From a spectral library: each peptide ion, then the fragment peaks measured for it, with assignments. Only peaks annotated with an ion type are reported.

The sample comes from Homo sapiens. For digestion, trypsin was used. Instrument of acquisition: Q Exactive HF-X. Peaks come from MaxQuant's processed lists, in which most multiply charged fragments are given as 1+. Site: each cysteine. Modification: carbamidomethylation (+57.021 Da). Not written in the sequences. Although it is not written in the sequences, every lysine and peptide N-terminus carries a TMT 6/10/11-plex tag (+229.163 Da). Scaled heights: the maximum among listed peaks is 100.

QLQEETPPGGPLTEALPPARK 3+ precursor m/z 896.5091
230.170 65 cleaved tag
252.135 4 internal-PPG
309.156 8 internal-PPGG
330.234 7 a1
358.229 25 b1
376.276 20 y1
471.313 18 b2
519.293 3 internal-PPGGPL
599.372 17 b3
700.421 3 a4
700.468 3 y4
728.415 16 b4
780.495 6 y5-17
797.520 66 y5
829.463 4 a5
857.003 4 y15-17(2+)
857.456 31 b5
910.604 6 y6
930.508 7 a6
940.493 11 b6-18
958.505 47 b6
981.642 20 y7
1110.686 10 y8
1211.732 10 y9
1421.873 12 y11
1478.892 5 y12
1535.917 11 y13
1632.965 33 y14
1730.019 85 y15
1831.070 6 y16
2330.281 4 y20
2687.519 100 prec
Confidence: 99%

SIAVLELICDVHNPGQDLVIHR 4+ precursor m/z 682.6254
101.071 9 Q immonium
102.055 10 E immonium
110.071 41 H immonium
112.087 5 R-17 immonium
133.043 8 C(cam) immonium
158.092 6 y1-17
175.119 39 y1
230.170 100 cleaved tag
312.178 5 y2
317.203 4 b1
389.149 4 internal-ICD
425.262 4 y3
430.286 15 b2
473.329 11 a3
501.324 32 b3
524.331 4 y4
600.392 31 b4
637.414 5 y5
713.475 13 b5
842.519 14 b6
1034.575 18 y9
Confidence: 99%